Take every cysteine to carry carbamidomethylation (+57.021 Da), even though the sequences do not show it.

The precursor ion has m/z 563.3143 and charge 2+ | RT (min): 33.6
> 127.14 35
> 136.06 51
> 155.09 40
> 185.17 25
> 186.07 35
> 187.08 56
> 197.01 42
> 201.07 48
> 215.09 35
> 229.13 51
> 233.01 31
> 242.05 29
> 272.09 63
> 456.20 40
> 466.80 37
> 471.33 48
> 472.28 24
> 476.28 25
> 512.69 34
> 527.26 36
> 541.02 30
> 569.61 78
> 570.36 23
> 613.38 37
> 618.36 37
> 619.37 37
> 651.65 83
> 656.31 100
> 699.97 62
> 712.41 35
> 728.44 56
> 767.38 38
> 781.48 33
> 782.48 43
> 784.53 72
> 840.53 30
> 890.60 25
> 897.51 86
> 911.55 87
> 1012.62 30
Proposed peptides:
#1 LTAQVEELSK[Label:13C(6)15N(2)] 0.99
PTMs: a heavy SILAC label on K10 | Elemental formula: C42[13C]6H84N10[15N]2O18 | Matched intensity: 23% | Protein: Isoform 2 of Nuclear mitotic apparatus protein 1 (NUMA1, Q14980-2)
Peak assignments:
155.09: y1
242.05: y2
613.38: y5
712.41: y6
840.53: y7
911.55: y8
456.20: y8++
1012.62: y9
215.09: b2
187.08: a2

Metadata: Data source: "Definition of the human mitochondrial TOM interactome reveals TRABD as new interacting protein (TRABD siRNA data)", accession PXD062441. The analysed material came from Homo sapiens. Sample details: strain: HEK293 Flp-In T-REx; material: whole cell lysate; medium: SILAC DMEM high glucose with 10% dialyzed FBS; time: 72 h after siRNA transfection; silac mix: TRABD siRNA versus non-targeting siRNA. Digest: trypsin. Fragmentation by HCD; spectra measured on Orbitrap Ascend. Fragments were measured at unit resolution, so match them within 0.5 m/z.